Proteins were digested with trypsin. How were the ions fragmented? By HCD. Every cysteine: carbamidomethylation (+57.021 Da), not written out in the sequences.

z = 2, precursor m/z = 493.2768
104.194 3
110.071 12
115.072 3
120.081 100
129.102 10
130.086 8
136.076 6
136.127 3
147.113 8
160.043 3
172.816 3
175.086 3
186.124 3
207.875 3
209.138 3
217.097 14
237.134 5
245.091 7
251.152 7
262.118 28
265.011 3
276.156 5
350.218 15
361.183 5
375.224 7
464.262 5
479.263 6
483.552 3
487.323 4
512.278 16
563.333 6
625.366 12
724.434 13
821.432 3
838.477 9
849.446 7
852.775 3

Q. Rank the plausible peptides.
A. FNVLHVEK
How sure: 0.99

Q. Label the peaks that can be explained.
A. 110.07 is imm. H; 120.08 is imm. F; 129.10 is y1-H2O; 130.09 is y1-NH3; 147.11 is y1; 209.14 is int HV-CO; 237.13 is int HV; 245.09 is b2-NH3; 251.15 is int LH; 262.12 is b2; 276.16 is y2; 350.22 is int VLH; 361.18 is b3; 375.22 is y3; 464.26 is int NVLH; 479.26 is int LHVE; 512.28 is y4; 625.37 is y5; 724.43 is y6; 821.43 is b7-H2O; 838.48 is y7

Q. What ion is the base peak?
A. The peak at m/z 120.081 comes from imm. F, that is, the immonium ion of phenylalanine.

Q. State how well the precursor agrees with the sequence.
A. From the calculated m/z, 493.2769, an error of -0.2 ppm follows.

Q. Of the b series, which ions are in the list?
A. b2 and b3.

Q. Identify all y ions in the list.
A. y1, y2, y3, y4, y5, y6 and y7.